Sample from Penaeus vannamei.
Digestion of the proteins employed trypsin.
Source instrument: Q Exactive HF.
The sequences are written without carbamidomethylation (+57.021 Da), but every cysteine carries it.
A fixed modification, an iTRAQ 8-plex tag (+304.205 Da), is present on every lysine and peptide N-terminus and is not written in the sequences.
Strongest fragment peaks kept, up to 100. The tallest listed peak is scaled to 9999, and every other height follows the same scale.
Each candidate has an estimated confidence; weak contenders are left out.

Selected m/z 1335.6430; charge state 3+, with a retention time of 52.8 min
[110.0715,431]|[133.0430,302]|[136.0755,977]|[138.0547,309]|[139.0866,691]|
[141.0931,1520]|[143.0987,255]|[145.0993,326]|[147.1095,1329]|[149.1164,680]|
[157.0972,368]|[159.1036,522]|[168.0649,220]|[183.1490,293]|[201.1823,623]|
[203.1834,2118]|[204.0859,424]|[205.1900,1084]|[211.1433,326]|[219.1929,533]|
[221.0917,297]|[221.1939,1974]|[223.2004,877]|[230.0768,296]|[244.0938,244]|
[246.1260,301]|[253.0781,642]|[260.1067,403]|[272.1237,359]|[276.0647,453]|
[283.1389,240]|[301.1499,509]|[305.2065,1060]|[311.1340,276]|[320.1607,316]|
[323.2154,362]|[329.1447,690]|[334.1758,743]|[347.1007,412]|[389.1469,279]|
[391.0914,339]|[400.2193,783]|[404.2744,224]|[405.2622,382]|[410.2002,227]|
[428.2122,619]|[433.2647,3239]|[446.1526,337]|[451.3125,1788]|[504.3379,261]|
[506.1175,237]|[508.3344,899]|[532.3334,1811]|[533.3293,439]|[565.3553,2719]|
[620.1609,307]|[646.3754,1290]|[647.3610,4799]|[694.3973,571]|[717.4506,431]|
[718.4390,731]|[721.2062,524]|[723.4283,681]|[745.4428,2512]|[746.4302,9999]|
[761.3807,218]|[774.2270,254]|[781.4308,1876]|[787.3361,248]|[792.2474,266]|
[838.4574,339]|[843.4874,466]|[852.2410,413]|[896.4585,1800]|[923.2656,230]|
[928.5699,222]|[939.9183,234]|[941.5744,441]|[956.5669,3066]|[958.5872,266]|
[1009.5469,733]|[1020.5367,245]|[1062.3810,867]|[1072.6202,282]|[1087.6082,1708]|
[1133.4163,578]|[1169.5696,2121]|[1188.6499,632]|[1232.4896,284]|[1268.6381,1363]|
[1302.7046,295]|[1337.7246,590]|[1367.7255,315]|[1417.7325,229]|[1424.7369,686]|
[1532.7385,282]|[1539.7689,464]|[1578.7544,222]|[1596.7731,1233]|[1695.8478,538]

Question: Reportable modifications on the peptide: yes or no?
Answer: No, none.

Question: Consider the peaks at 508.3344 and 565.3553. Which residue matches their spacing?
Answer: Gap of 57.0209 observed, consistent with residue mass 57.0215 for glycine (G).

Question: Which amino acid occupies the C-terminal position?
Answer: Lysine, written K.

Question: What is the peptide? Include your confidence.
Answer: QVDVPIMTNDDCDAVYGIVGNGVVCIDSEGGK
Conf.: 90%

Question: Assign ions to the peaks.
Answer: y1 451.3125, y2 508.3344, y3 565.3553, y4 694.3973, y5 781.4308, y6 896.4585, y7 1009.5469, y8 1169.5696, y9 1268.6381, y10 1367.7255, y11 1424.7369, b1 433.2647, b2 532.3334, b3 647.3610, b4 746.4302, b5 843.4874, b6 956.5669, b7 1087.6082, b8 1188.6499, b9 1302.7046, b10 1417.7325, b11 1532.7385, y12-NH3²⁺ 761.3807, y13-NH3 1578.7544, a2 504.3379, a4 718.4390, a6 928.5699, internal-VG 157.0972, internal-PI-CO 183.1490, internal-PI 211.1433, internal-YG 221.0917, internal-ND 230.0768, internal-VC 260.1067, internal-DC 276.0647, internal-VYG 320.1607, internal-AVY 334.1758, internal-CDA 347.1007, internal-CID 389.1469, internal-DDC 391.0914, internal-TNDD 446.1526, internal-DDCD 506.1175, immonium C(cam) 133.0430, immonium Y 136.0755